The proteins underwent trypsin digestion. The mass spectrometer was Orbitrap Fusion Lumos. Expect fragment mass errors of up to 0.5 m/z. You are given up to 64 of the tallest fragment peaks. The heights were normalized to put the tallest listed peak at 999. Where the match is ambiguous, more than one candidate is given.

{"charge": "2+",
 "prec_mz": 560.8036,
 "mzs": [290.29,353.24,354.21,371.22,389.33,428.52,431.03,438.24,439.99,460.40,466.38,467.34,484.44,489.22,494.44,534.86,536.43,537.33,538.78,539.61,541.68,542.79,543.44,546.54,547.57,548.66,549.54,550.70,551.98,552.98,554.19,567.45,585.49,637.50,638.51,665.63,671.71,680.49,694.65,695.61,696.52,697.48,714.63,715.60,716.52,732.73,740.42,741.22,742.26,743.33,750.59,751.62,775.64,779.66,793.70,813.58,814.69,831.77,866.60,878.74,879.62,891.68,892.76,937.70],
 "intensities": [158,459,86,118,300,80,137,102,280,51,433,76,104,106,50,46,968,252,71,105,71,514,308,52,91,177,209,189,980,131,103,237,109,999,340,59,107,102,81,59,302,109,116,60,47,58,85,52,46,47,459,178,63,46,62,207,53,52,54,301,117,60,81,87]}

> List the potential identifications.
EIQLTFVDR [0.99]

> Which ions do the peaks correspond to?
y2 at 290.29; b3-H2O at 353.24; y3 at 389.33; y7++ at 439.99; b4-H2O at 466.38; b4 at 484.44; y4 at 536.43; y4 isotope at 537.33; p-H2O++ at 551.98; b5-H2O at 567.45; b5 at 585.49; y5 at 637.50; y5 isotope at 638.51; y6 at 750.59; y6 isotope at 751.62; b7-H2O at 813.58; y7 at 878.74; y7 isotope at 879.62

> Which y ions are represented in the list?
y2, y3, y4, y5, y6 and y7.

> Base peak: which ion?
The peak at m/z 637.50 is the ion y5, which here means the last 5 residues (TFVDR), charge 1+.